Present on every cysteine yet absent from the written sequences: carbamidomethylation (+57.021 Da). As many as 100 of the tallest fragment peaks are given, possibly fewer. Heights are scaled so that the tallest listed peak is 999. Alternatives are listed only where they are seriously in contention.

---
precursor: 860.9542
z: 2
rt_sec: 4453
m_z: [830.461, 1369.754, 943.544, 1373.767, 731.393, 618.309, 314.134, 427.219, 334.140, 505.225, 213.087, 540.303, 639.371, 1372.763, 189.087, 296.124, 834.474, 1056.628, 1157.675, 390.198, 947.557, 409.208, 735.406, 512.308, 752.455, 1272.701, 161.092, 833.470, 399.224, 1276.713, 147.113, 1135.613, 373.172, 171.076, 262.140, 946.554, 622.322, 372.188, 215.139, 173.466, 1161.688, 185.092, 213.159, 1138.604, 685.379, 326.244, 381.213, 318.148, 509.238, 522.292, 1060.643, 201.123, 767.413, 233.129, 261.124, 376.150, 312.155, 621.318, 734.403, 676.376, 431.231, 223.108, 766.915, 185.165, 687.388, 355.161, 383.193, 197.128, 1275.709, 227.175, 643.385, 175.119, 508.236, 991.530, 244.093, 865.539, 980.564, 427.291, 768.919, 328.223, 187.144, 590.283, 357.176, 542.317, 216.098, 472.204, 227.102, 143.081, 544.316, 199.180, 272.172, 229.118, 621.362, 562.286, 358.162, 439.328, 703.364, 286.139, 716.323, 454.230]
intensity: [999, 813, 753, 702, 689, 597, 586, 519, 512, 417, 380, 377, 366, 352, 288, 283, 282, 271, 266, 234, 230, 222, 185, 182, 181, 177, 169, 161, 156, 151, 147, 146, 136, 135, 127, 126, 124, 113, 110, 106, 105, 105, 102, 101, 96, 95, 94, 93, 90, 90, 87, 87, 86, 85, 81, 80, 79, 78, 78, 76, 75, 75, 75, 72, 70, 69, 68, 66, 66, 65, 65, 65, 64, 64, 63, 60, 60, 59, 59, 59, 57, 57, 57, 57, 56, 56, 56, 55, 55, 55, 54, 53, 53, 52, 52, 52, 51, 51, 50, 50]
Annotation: y_1 147.113, a_2 161.092, b_2-H2O 171.076, PD-CO internal 185.092, IV-CO internal 185.165, TL-CO internal 187.144, b_2 189.087, TL-H2O internal 197.128, LI-CO internal 199.180, LD-CO internal 201.123, PD internal 213.087, IV internal 213.159, TL internal 215.139, DQ-CO internal 216.098, LI internal 227.175, LD internal 229.118, YP-CO internal 233.129, DQ internal 244.093, YP internal 261.124, y_2 262.140, PDT-H2O internal 296.124, PDT internal 314.134, LIV internal 326.244, TLI internal 328.223, b_3-H2O 334.140, LDQ internal 357.176, y_3-H2O 372.188, y_3-NH3 373.172, YPD internal 376.150, y_3 390.198, PDTL internal 427.219, TLIV internal 427.291, LIVI internal 439.328, LDQD internal 472.204, y_4 505.225, PDTLI internal 540.303, y_5 618.309, PDTLIV internal 639.371, y_12-H2O^2+ 676.376, y_12^2+ 685.379, y_6 731.393, y_13^2+ 766.915, y_13^2+ isotope 767.413, y_7 830.461, y_8 943.544, y_9 1056.628, y_10 1157.675, y_11 1272.701, y_12 1369.754
Candidate: TSYPDTLIVILDQDK
Est. probability: 99%
PTMs: none; Calculated monoisotopic mass: 1719.8931 Da; Error: +0.4 ppm; Bonds covered: 13 of 14; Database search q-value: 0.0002; Precursor neutral mass: 1719.894 Da; Order not shown by the fragments: T1-S2

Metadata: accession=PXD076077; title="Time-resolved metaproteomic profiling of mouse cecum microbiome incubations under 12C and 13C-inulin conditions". Digestion of the proteins employed trypsin. Recorded with HCD fragmentation (instrument: Orbitrap Fusion).